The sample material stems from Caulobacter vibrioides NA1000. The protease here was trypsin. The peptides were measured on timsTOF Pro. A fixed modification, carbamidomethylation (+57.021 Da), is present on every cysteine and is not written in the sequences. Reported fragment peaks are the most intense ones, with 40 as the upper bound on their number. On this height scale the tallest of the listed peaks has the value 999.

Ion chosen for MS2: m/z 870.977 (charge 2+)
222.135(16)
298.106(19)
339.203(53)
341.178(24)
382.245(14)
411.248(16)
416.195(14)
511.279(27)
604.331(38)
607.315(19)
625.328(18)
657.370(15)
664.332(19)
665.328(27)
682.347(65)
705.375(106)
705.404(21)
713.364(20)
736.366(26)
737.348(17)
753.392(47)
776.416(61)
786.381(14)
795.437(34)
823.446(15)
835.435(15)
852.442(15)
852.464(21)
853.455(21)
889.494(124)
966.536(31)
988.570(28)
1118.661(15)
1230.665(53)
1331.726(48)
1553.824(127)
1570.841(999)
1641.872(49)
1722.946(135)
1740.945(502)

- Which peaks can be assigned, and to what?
  y17 1570.841; prec 1740.945; y17-17 1553.824; y9 889.494; y7 705.375; b8 682.347; y8 776.416; y13 1230.665; b4 339.203; y18 1641.872; y14 1331.726; b9 753.392; y6 604.331; y10 988.570; b6 511.279; b8-17 665.328; b9-17 736.366; b10 852.464; b7-18 607.315; b8-18 664.332; b7 625.328; b10-17 835.435

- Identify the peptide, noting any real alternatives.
  * VAPAATNGAVLATGETLGK (0.99)

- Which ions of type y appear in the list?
  y6, y7, y8, y9, y10, y13, y14, y17 and y18.

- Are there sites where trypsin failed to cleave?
  None present.

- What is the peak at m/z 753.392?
  m/z 753.392 is labelled b9, which refers to the first 9 residues (VAPAATNGA), charge 1+.

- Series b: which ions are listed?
  b4, b6, b7, b8, b9 and b10.